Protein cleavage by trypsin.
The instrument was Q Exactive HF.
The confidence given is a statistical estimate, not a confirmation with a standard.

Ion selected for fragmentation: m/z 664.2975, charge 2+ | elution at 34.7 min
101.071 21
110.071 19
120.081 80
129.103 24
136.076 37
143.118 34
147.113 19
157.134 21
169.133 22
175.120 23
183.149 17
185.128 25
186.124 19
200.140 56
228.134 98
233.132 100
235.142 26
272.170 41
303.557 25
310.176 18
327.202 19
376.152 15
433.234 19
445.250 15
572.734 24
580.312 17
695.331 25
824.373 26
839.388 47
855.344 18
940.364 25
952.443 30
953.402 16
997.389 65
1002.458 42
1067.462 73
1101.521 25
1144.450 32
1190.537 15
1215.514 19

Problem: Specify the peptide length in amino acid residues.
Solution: A total of 10 residues.

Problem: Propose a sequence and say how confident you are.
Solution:
  M(+15.99)IDQEDLYER | 0.99

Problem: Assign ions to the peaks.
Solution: {"175.120": "y1 +R", "580.312": "y4 +LYE", "695.331": "y5 +D", "824.373": "y6 +E", "952.443": "y7 +Q", "1067.462": "y8 +D", "376.152": "b3 +M(+15.99)ID", "233.132": "a2", "101.071": "imm(Q)", "136.076": "imm(Y)"}